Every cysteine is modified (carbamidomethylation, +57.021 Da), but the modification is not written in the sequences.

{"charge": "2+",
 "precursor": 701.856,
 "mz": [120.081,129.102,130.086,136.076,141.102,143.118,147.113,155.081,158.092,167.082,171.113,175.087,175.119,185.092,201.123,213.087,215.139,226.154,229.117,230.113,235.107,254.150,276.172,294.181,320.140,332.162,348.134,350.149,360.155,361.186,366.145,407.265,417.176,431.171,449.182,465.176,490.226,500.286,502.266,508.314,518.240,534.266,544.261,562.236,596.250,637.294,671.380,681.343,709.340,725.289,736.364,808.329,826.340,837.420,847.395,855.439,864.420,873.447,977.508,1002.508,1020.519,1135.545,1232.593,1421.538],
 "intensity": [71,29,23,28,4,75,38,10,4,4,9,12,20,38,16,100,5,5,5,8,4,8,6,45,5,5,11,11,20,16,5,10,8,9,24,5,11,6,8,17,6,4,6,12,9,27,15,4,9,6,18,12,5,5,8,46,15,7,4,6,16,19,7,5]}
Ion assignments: imm. F (120.081), y1-H2O+ (129.102), y1-NH3+ (130.086), imm. Y (136.076), a2+ (143.118), y1+ (147.113), b2+ (171.113), PD-CO internal (185.092), PD internal (213.087), TI internal (215.139), y2-H2O+ (276.172), y2+ (294.181), FW[Oxidation] internal (350.149), PDF internal (360.155), W[Oxidation]Y internal (366.145), y3+ (407.265), DFW[Oxidation] internal (465.176), y4+ (508.314), y5+ (671.380), PDFW[Oxidation]Y internal (725.289), PDFW[Oxidation]YT internal (826.340), y6-H2O+ (855.439), y6+ (873.447), y7-H2O+ (1002.508), y7+ (1020.519), y8+ (1135.545), y9+ (1232.593)
Top candidate: GIPDFW[Oxidation]YTIFK [0.90]
Modifications: oxidation on W6; Formula: C71H95N13O17; Calculated mass: 1401.6969 Da; Share of listed intensity explained: 66%; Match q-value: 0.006; Measured neutral mass: 1401.697 Da; Order not fixed by the main ion series: G1-I2

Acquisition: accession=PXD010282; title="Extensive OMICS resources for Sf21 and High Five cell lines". Organisms in this study: Spodoptera frugiperda and Trichoplusia ni. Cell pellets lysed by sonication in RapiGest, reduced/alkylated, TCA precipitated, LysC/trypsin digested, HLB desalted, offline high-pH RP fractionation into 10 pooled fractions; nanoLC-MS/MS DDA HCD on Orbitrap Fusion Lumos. Experimental condition: strain: Sf21; material: cells; extract: tryptic peptides, high pH reversed-phase prefractionated; method: MaxQuant Andromeda peak list, HCD FTMS. Digestion enzyme: trypsin. Peaks come from MaxQuant's processed lists, in which most multiply charged fragments are given as 1+.